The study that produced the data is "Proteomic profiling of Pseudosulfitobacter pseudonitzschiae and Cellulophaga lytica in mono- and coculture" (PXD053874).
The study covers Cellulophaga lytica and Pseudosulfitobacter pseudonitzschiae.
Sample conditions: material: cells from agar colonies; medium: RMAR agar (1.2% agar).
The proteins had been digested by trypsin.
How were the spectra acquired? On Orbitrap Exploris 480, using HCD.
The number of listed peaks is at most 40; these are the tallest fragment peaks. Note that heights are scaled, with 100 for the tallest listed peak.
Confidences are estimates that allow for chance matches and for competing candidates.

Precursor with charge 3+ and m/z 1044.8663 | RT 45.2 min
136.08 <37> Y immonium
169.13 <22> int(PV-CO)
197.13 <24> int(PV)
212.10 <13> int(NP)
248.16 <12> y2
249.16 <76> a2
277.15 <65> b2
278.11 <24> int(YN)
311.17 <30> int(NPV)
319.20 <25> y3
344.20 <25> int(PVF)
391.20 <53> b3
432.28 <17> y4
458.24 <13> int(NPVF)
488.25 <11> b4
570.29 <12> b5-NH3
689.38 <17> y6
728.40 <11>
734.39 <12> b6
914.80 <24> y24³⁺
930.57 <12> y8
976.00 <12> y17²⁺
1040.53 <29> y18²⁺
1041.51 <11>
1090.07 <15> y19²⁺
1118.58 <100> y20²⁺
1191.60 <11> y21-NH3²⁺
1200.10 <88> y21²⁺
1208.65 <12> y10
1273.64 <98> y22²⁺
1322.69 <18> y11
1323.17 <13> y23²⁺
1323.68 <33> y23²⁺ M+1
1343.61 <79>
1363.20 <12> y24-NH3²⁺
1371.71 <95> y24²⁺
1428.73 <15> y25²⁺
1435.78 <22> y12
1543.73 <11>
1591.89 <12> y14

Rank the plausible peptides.
#1 LYNPVFYGVEEETGVLNYDKIQEIATK, 0.99